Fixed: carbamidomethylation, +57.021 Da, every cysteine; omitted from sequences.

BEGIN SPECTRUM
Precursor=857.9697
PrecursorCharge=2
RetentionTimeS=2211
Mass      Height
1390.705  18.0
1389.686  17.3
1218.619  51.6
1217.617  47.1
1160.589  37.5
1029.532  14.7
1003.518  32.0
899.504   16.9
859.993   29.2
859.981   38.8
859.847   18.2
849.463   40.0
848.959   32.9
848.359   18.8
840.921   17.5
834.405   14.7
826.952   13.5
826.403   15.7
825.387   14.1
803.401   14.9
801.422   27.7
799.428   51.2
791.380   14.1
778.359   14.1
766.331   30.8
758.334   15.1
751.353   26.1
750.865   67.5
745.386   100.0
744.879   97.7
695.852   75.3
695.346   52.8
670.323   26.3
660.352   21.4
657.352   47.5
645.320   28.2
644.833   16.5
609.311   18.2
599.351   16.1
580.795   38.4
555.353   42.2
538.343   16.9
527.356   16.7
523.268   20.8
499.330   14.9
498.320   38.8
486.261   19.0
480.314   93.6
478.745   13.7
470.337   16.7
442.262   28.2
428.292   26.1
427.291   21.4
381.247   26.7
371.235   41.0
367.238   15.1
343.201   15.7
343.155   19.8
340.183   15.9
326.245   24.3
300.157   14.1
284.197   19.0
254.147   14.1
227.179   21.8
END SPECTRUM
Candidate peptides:
1. ILVTAGPTYEAIDPVR: 0.99
Mods: none
Elemental formula: C78H127N19O24
Monoisotopic mass: 1713.9301 Da
Share of listed intensity explained: 57%
Bonds covered: 10 of 15
Observed mass: 1713.925 Da
Order not shown by the fragments: P7-Y9, E10-A11, P14-R16
Fragment matches: {"b2+": 227.18, "int. AID": 300.16, "b3+": 326.25, "y3+": 371.24, "b4+": 427.29, "b5-H2O+": 480.31, "y4+": 486.26, "b5+": 498.32, "y9-H2O++": 523.27, "a6+": 527.36, "b6+": 555.35, "y10++": 580.80, "y5+": 599.35, "y11++": 609.31, "y12++": 644.83, "y13++": 695.35, "y13++ isotope": 695.85, "y14++": 744.88, "y14++ isotope": 745.39, "y7+": 799.43, "y15++": 801.42, "precursor-H2O++": 848.96, "precursor-NH3++": 849.46, "y10+": 1160.59, "y11+": 1217.62, "y11+ isotope": 1218.62, "y13+": 1389.69}

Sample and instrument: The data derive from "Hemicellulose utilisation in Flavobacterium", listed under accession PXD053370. Sample species: Flavobacterium sp. F52. Sample conditions: material: whole cells; medium: minimal A medium with glucose. The proteins were cleaved with trypsin. The experiment used Orbitrap Fusion as its mass spectrometer.